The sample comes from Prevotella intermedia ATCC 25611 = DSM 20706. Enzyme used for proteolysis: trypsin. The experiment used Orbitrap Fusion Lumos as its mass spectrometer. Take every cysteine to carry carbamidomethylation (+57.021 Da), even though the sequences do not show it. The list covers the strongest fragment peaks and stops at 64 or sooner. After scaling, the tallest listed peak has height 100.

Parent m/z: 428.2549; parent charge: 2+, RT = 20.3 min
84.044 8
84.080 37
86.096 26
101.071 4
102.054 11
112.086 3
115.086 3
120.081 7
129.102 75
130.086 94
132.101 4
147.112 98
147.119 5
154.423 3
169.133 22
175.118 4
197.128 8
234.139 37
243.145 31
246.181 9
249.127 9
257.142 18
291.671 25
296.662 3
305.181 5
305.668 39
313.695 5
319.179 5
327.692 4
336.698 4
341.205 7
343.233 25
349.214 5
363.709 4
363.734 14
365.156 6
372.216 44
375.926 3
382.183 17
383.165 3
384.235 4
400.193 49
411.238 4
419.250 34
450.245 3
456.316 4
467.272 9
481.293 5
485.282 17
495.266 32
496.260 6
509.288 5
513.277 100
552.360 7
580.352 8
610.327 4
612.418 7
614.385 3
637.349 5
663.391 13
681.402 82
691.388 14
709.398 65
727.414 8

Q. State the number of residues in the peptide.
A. Residues: 7.

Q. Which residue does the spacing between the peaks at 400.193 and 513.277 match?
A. The separation is 113.084, consistent with leucine or isoleucine (L/I) at residue mass 113.084.

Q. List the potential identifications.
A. ENRIPVK
Posterior probability: 99%

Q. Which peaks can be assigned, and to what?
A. 84.044 E-H2O immonium, 84.080 K-NH3 immonium, 86.096 L/I immonium, 102.054 a1, 112.086 R-NH3 immonium, 129.102 y1-H2O, 130.086 y1-NH3, 147.112 y1, 169.133 internal PV-CO, 197.128 internal PV, 246.181 y2, 257.142 b4++, 296.662 b5-H2O++, 305.668 b5++, 343.233 y3, 363.734 y6++, 382.183 b3-H2O, 383.165 b3-NH3, 384.235 internal NRI, 400.193 b3, 419.250 precursor-H2O++, 456.316 y4, 485.282 a4, 495.266 b4-H2O, 513.277 b4, 610.327 b5, 612.418 y5, 681.402 a6, 691.388 b6-H2O, 709.398 b6

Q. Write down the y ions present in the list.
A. y1, y2, y3, y4, y5 and y6.

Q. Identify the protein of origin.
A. Transglycosylase (CTM59_02325, A0A2M8TM29), residues 95 to 101; number of other genes with the same peptide: 13.